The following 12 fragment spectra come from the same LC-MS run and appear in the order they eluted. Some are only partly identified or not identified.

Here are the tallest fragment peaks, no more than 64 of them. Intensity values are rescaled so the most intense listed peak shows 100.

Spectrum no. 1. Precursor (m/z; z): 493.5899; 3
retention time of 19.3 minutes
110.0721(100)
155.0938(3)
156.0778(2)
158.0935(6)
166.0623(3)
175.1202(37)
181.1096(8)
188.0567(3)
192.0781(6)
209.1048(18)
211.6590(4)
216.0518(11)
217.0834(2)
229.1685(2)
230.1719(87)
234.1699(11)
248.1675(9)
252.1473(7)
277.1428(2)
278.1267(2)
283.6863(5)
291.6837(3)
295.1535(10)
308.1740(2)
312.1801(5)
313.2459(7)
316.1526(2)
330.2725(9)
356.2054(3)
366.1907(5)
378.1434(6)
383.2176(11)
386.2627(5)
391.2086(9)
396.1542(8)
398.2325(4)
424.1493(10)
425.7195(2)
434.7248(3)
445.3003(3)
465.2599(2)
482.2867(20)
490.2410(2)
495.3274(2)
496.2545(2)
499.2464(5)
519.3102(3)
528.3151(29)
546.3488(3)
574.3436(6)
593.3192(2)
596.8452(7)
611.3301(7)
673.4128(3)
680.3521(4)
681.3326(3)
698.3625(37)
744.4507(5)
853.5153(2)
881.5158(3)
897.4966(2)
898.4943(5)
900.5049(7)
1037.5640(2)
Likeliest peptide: (tmt)-DAHK(succ)SEVAHR (fairly high)
Residues whose order the peaks leave open: D1-K4
Assignments: immonium H 110.0721; y1-NH3 158.0935; y1 175.1202; int(AH-CO) 181.1096; int(AH) 209.1048; int(SE) 217.0834; intact tag 230.1719; y2-NH3 295.1535; int(VAH) 308.1740; y2 312.1801; int(K(succ)S) 316.1526; y3-NH3 366.1907; y3 383.2176; b4++ 391.2086; b5-H2O++ 425.7195; b5++ 434.7248; y4-NH3 465.2599; y4 482.2867; b6-H2O++ 490.2410; b6++ 499.2464; y5-H2O 593.3192; y5 611.3301; y6-H2O 680.3521; y6-NH3 681.3326; y6 698.3625

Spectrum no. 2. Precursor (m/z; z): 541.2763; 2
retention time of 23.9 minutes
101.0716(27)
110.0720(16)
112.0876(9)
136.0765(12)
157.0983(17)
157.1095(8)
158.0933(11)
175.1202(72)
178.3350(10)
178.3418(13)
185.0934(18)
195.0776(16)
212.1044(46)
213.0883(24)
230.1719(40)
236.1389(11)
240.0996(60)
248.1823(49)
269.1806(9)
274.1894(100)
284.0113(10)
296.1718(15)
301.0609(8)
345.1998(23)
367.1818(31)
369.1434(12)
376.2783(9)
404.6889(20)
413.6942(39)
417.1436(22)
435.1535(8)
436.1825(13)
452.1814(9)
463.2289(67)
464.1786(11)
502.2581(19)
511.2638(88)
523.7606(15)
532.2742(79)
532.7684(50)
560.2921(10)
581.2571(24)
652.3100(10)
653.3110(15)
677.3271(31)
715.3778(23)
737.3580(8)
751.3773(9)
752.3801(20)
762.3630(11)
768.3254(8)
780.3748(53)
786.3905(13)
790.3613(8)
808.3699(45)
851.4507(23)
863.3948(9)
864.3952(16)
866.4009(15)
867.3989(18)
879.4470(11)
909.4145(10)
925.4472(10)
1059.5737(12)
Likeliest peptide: (tmt)-DGSAPEVR, carrying a sodium ion in place of a proton (+21.982 Da) at an undetermined site (fairly high)
Assignments: immonium R-NH3 112.0876; y1-H2O 157.1095; y1-NH3 158.0933; y1 175.1202; intact tag 230.1719; y2 274.1894; b1 345.1998; precursor-H2O++ 532.2742; precursor-NH3++ 532.7684; b4 560.2921; y7 737.3580; a6 780.3748; b6-H2O 790.3613; b6 808.3699

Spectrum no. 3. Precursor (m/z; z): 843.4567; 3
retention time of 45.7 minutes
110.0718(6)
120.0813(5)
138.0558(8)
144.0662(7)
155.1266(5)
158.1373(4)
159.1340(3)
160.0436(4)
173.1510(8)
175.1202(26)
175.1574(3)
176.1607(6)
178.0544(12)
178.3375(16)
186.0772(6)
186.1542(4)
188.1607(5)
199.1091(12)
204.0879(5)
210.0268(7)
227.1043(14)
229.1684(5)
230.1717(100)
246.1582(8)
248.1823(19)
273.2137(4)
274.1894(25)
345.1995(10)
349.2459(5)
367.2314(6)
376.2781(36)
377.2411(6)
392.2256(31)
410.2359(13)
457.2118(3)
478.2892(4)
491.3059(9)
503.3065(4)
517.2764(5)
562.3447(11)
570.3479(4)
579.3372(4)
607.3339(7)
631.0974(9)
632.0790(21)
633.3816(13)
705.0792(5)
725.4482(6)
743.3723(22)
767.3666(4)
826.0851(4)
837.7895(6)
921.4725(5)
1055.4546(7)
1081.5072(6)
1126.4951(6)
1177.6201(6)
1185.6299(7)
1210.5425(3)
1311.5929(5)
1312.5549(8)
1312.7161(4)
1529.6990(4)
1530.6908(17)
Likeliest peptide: (tmt)-DK(tmt)ETTENENTK(tmt)FEVR at M+1 (very low) or (tmt)-DK(tmt)ETTEN(deam)ENTK(tmt)FEVR (very low)
Assignments for the leading candidate: immonium F 120.0813; y1 175.1202; intact tag 230.1717; y2 274.1894; b1 345.1995

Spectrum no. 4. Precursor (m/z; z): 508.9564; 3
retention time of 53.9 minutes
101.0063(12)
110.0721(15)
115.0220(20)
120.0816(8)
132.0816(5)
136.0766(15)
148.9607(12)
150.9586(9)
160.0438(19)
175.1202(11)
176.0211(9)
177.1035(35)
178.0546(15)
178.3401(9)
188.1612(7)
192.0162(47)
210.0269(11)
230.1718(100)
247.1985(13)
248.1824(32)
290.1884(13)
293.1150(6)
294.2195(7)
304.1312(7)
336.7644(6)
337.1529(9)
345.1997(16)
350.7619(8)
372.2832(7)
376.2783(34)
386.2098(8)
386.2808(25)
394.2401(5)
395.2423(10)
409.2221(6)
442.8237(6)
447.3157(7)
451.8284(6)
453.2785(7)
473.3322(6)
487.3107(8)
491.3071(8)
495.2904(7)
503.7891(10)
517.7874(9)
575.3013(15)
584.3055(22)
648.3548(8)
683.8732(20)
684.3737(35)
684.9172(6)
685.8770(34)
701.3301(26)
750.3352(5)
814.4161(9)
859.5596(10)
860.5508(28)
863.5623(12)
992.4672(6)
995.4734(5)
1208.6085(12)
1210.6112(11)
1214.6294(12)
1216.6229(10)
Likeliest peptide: unknown

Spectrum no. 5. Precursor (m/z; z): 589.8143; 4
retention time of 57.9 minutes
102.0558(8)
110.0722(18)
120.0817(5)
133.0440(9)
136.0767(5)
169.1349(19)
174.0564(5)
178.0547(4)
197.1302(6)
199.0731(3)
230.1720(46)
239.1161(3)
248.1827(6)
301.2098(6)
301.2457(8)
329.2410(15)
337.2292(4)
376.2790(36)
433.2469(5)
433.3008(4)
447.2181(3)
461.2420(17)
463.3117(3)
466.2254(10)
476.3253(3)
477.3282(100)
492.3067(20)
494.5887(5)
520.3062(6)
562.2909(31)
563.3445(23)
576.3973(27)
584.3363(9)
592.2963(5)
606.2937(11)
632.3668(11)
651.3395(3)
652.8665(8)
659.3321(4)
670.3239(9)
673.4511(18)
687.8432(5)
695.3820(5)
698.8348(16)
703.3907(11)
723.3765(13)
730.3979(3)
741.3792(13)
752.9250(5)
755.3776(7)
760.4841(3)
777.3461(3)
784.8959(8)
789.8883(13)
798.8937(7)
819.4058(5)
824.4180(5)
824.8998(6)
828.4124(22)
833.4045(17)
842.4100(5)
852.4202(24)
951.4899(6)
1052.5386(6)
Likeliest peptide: unassigned

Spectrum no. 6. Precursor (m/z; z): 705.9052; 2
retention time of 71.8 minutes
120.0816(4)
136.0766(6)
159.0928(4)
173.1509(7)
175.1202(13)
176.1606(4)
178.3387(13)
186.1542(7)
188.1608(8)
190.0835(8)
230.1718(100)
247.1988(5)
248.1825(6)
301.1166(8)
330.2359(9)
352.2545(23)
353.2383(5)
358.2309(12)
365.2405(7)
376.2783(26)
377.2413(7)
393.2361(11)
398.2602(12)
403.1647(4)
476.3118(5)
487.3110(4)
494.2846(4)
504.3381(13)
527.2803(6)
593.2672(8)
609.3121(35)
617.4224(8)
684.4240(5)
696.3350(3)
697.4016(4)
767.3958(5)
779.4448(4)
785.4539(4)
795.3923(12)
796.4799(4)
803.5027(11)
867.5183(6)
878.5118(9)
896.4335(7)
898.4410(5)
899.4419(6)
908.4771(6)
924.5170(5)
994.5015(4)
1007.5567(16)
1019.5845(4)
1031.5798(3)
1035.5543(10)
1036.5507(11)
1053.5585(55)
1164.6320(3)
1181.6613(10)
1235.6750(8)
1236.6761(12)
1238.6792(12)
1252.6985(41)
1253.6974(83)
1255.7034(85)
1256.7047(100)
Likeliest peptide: (tmt)-YTNWIQK(tmt) (fairly high)
Residues whose order the peaks leave open: none
Assignments: immonium Y 136.0766; immonium W 159.0928; intact tag 230.1718; a1 365.2405; y1 376.2783; b1 393.2361; y2-NH3 487.3110; b2 494.2846; y2 504.3381; y3 617.4224; precursor-NH3++ 697.4016; y4 803.5027; a6 1007.5567; b6 1035.5543; b6 M+1 1036.5507

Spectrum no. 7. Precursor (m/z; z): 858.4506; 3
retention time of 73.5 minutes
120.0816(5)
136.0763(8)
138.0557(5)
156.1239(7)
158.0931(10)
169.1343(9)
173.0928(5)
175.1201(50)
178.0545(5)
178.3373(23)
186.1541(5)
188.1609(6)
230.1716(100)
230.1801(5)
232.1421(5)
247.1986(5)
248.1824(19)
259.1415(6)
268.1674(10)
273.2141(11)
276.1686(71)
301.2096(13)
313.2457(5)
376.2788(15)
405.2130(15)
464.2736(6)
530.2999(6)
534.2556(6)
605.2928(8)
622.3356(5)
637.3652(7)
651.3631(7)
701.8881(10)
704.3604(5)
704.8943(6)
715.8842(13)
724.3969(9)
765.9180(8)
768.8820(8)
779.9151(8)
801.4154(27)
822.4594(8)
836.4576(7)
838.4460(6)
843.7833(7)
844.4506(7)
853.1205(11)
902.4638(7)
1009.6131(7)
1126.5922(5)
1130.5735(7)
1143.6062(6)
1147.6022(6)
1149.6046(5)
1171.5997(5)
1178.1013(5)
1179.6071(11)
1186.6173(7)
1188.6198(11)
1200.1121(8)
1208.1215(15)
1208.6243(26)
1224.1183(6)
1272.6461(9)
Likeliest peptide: (tmt)-AYK(tmt)SELEEQLTPVAEETR + a sodium ion in place of a proton (+21.982 Da) (site open) (fairly high)
Assignments: immonium Y 136.0763; y1-NH3 158.0931; y1 175.1201; intact tag 230.1716; y2-NH3 259.1415; int(PVA) 268.1674; a1 273.2141; y2 276.1686; b1 301.2096; y3 405.2130; b2 464.2736; y4 534.2556; y5 605.2928; b7++ 651.3631; y6 704.3604; b8++ 715.8842; y13++ 768.8820; b9++ 779.9151; y7 801.4154; b10++ 836.4576; y8 902.4638; y10 1143.6062; b16++ 1149.6046; y11 1272.6461

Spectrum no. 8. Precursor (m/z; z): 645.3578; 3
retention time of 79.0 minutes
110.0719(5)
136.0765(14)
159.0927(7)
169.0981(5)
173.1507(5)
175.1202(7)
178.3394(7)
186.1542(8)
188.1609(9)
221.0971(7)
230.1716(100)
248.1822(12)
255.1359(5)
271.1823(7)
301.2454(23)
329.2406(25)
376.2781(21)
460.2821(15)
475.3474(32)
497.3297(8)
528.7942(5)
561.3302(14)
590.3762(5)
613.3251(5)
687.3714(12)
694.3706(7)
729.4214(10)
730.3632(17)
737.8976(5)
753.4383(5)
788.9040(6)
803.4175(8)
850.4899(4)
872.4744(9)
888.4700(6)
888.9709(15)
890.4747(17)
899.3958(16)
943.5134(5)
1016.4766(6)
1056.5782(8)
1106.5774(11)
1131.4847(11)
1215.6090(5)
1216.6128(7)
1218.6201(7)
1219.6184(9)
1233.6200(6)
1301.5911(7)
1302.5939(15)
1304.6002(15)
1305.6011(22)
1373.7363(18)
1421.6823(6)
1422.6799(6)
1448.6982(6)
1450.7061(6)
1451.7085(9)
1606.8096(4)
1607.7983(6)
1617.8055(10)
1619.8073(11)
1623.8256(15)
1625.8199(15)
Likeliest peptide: no confident match

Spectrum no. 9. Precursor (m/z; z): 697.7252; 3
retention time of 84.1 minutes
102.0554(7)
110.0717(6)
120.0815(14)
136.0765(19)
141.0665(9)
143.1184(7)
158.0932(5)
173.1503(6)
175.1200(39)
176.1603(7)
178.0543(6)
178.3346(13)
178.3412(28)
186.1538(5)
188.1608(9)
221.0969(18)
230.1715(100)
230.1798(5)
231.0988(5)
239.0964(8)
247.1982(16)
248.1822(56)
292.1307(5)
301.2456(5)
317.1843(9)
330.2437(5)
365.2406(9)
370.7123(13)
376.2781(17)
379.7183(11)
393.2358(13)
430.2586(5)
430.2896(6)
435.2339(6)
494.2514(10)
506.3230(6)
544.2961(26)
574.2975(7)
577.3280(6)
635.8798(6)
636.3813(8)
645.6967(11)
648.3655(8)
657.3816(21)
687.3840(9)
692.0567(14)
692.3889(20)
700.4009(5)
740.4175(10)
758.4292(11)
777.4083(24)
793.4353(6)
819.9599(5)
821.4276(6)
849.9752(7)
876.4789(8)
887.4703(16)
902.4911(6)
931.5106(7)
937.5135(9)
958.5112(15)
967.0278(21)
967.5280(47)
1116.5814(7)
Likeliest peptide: unknown

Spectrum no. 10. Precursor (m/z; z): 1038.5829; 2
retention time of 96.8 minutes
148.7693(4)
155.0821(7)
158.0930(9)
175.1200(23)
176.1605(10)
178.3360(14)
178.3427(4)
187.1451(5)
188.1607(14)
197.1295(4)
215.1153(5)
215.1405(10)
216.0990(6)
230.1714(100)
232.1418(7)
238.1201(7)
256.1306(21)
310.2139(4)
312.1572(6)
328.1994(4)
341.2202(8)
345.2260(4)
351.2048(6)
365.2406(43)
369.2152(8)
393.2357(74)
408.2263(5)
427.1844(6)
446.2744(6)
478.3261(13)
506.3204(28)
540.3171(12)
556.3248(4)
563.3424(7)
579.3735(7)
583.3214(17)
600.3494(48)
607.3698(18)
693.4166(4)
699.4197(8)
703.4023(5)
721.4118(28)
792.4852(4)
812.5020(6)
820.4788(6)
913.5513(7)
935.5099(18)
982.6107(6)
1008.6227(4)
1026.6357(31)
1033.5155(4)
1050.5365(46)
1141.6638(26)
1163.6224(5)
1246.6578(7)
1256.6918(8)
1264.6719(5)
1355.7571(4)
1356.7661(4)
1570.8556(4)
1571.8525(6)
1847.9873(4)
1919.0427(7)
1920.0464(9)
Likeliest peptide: (tmt)-YLTNVDDITLVPGTLGR (high)
Specificity: one end was not made by the enzyme | Residues whose order the peaks leave open: P12-G13
Assignments: int(PG) 155.0821; y1-NH3 158.0930; y1 175.1200; int(LT-CO) 187.1451; int(VP) 197.1295; y2-NH3 215.1153; int(LT) 215.1405; int(TN) 216.0990; intact tag 230.1714; y2 232.1418; int(PGT-H2O) 238.1201; int(PGT) 256.1306; int(LVP) 310.2139; y3-NH3 328.1994; y3 345.2260; a1 365.2406; int(PGTL) 369.2152; b1 393.2357; y4 446.2744; a2 478.3261; b2 506.3204; a3 579.3735; y6-NH3 583.3214; y6 600.3494; b3 607.3698; a4 693.4166; y7 699.4197; b4-H2O 703.4023; b4 721.4118; a5 792.4852; y8 812.5020; b5 820.4788; y9 913.5513; b6 935.5099; y10-H2O 1008.6227; y10 1026.6357; b7-NH3 1033.5155; b7 1050.5365; y11 1141.6638; b8 1163.6224; b9-H2O 1246.6578; y12 1256.6918; b9 1264.6719; y13 1355.7571; y13 M+1 1356.7661; y15 1570.8556; y15 M+1 1571.8525

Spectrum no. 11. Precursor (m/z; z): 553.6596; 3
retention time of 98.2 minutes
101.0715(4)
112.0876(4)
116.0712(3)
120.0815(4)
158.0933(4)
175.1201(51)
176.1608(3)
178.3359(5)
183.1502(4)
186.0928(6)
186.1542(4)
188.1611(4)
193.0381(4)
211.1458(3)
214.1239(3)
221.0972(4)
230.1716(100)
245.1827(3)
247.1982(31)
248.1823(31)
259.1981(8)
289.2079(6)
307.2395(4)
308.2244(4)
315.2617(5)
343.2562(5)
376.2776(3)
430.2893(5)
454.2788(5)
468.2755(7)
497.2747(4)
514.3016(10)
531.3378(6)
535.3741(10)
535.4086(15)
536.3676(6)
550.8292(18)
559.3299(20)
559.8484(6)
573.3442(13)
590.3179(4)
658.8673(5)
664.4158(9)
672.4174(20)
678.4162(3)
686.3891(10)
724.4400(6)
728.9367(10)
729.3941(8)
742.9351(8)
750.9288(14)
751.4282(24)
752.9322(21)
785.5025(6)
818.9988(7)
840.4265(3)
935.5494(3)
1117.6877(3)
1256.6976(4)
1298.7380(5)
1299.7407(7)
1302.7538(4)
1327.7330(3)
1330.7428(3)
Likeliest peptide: none found

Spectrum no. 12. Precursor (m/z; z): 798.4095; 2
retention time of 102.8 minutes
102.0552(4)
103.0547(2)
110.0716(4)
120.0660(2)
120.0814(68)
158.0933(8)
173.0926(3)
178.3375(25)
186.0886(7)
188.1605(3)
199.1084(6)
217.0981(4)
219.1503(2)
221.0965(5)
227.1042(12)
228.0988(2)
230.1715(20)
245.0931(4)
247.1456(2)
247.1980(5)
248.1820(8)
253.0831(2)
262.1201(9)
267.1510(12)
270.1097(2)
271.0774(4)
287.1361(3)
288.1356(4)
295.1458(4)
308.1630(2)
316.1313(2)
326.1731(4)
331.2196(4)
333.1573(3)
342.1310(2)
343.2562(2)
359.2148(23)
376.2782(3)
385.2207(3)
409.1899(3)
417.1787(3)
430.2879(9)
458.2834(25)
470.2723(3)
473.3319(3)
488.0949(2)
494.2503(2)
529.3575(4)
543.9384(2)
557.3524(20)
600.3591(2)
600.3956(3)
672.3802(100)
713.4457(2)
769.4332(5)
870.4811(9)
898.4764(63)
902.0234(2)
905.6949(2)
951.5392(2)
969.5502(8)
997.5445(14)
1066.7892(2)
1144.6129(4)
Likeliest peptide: (tmt)-EVVDPEVFFNAT (high)
Specificity: one end was not made by the enzyme | Residues whose order the peaks leave open: F9-A11
Assignments: y1-H2O 102.0552; y1 120.0660; immonium F 120.0814; int(NA-CO) 158.0933; y2-H2O 173.0926; int(NA) 186.0886; int(PE-CO) 199.1084; int(VF-CO) 219.1503; int(PE) 227.1042; intact tag 230.1715; int(VF) 247.1456; int(FN) 262.1201; int(FF-CO) 267.1510; y3-H2O 287.1361; int(FF) 295.1458; int(PEV-H2O) 308.1630; int(PEV) 326.1731; a1 331.2196; int(FNA) 333.1573; int(DPE) 342.1310; b1 359.2148; int(FFN) 409.1899; a2 430.2879; b2 458.2834; a3 529.3575; b3 557.3524; b4 672.3802; b5 769.4332; a6 870.4811; b6 898.4764; a7 969.5502; b7 997.5445; b8 1144.6129

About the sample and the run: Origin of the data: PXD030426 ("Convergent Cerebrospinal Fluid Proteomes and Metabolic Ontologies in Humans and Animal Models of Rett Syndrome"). The study's record names Homo sapiens and Rattus norvegicus. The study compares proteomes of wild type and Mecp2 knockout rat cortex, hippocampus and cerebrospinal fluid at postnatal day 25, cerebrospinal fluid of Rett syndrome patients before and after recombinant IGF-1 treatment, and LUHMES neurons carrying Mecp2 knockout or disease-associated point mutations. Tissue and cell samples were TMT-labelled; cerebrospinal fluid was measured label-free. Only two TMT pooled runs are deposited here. Protein cleavage by trypsin. Spectra were recorded on Orbitrap Fusion Lumos using HCD fragmentation.